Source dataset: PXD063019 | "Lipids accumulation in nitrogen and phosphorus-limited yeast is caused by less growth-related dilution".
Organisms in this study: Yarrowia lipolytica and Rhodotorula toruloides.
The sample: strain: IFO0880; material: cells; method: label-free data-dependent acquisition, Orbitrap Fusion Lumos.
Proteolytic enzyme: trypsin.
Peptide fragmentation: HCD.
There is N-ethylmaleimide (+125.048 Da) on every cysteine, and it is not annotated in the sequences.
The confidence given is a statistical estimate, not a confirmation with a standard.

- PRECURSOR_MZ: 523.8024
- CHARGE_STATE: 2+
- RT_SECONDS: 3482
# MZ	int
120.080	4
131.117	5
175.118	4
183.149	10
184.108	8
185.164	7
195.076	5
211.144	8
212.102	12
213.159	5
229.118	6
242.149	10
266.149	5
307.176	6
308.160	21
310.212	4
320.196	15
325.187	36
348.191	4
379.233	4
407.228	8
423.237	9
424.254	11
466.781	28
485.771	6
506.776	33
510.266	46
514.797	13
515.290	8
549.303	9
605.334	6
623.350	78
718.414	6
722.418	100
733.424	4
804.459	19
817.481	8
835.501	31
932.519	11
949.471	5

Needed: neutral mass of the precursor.
The m/z less the proton mass (1.00728), all multiplied by 2, is 1045.590 Da.

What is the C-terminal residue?
It is arginine (R).

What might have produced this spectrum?
NPIVLSTFR [99%]

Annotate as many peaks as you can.
120.080 imm(F), 175.118 y1, 183.149 internal PI-CO, 184.108 a2, 185.164 internal IV-CO, 195.076 b2-NH3, 211.144 internal PI, 212.102 b2, 213.159 internal IV, 307.176 b3-H2O, 308.160 b3-NH3, 310.212 internal PIV, 325.187 b3, 407.228 b4-NH3, 423.237 y3, 424.254 b4, 466.781 y8++, 510.266 y4, 514.797 precursor-H2O++, 515.290 precursor-NH3++, 605.334 y5-H2O, 623.350 y5, 722.418 y6, 835.501 y7

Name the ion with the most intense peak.
Ion: y6. m/z: 722.418. Corresponds to the last 6 residues (VLSTFR), charge 1+.

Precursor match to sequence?
m/z (calc) = 523.8033; error = -1.7 ppm.

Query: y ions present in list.
y1, y3, y4, y5, y6, y7 and y8.